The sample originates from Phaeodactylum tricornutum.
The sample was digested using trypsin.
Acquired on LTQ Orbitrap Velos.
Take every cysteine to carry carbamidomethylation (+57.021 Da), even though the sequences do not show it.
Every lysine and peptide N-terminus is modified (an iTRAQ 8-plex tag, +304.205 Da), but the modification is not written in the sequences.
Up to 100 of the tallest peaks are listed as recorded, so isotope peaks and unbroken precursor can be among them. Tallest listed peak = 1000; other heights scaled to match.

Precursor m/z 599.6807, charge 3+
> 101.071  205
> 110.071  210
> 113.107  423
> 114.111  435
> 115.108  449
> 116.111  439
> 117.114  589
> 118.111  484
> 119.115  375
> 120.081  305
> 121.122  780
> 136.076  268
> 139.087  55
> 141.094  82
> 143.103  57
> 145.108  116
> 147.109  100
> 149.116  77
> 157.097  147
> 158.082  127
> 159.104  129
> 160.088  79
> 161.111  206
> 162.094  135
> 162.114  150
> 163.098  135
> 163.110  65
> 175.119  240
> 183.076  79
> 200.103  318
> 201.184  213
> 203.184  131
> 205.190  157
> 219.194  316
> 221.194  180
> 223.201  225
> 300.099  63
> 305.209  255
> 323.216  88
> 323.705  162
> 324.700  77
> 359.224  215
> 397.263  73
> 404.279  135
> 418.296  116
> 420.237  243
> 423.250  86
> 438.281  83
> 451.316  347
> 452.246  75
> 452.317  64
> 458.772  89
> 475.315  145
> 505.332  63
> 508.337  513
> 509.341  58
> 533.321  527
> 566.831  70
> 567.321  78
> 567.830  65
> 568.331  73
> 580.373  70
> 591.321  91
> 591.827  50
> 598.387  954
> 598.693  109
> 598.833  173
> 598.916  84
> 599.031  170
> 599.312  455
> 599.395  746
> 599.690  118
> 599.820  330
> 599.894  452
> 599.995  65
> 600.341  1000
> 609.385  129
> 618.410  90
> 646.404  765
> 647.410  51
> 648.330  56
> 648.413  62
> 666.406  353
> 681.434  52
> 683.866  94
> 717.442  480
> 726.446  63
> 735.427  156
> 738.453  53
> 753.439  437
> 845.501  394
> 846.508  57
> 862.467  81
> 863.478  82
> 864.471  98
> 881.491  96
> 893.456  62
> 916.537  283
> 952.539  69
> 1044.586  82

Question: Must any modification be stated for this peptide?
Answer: None.

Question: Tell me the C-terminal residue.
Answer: K, lysine.

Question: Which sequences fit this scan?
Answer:
- DLIAQAQSGTGK, probability 99%

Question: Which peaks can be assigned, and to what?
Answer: 451.32 y1; 508.34 y2; 609.39 y3; 666.41 y4; 753.44 y5; 881.49 y6; 952.54 y7; 420.24 b1; 533.32 b2; 646.40 b3; 717.44 b4; 845.50 b5; 916.54 b6; 1044.59 b7; 324.70 y4-H2O++; 735.43 y5-H2O; 863.48 y6-H2O; 864.47 y6-NH3; 505.33 a2; 618.41 a3; 200.10 internal AQ; 101.07 imm Q; 305.21 tag ion; 113.11 reporter ion; 114.11 reporter ion; 115.11 reporter ion; 116.11 reporter ion; 117.11 reporter ion; 118.11 reporter ion; 119.12 reporter ion; 121.12 reporter ion; 452.32 y1 M+1; 509.34 y2 M+1; 647.41 b3 M+1; 846.51 b5 M+1

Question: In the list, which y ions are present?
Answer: y1, y2, y3, y4, y5, y6 and y7.

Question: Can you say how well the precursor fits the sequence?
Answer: The calculated m/z comes out at 599.6824, for an error of -2.8 ppm.

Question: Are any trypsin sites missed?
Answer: No missed cleavages.

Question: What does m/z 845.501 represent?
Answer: The ion b5 accounts for m/z 845.501: the first 5 residues (DLIAQ), charge 1+.